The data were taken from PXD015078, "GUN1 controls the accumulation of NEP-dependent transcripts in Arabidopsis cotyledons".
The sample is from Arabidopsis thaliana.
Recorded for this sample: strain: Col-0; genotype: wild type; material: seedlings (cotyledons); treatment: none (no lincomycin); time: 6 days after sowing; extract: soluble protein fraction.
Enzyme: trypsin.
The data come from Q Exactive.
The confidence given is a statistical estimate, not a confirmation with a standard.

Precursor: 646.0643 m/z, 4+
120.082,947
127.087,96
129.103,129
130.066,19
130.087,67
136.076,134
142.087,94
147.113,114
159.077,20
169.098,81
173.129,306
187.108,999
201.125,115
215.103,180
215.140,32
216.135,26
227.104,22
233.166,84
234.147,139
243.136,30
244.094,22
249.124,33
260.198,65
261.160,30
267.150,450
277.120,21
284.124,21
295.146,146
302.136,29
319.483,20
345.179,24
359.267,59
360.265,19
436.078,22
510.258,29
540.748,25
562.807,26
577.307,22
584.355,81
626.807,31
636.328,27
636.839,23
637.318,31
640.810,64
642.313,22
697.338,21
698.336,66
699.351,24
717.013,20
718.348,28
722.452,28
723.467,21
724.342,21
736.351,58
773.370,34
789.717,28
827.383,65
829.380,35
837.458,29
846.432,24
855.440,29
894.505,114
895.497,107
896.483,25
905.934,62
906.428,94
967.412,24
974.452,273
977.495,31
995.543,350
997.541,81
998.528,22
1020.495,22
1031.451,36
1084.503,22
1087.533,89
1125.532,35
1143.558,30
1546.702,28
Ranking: {"DVSIENLHQGYTHIFESTFESK": 0.99}
Formula: C115H169N29O39 | Monoisotopic mass: 2580.2132 Da | Mass error: +5.7 ppm | Share of listed intensity explained: 62% | Cleavages seen: 11 of 21 | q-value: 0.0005 | Neutral mass: 2580.228 Da | Residues the ladder does not order: D1-V2, I4-L7, H8-Q9, G10-H13, S17-T18, F19-E20
Peak assignments: 120.082: F immonium, 129.103: y(1)-H2O, 130.087: y(1)-NH3, 136.076: Y immonium, 147.113: y(1), 173.129: internal-SI-CO, 187.108: a(2), 201.125: internal-SI, 215.103: b(2), 215.140: internal-IE-CO, 216.135: y(2)-H2O, 233.166: internal-IF-CO, 234.147: y(2), 243.136: internal-IE, 244.094: internal-EN, 249.124: internal-TF, 261.160: internal-IF, 277.120: internal-FE, 284.124: b(3)-H2O, 302.136: b(3), 345.179: y(3)-H2O, 510.258: y(4), 698.336: y(6), 736.351: y(12)-NH3++, 773.370: y(13)++, 789.717: y(20)+++, 827.383: y(7), 905.934: y(15)++, 906.428: y(15)++ isotope, 974.452: y(8), 1087.533: y(9)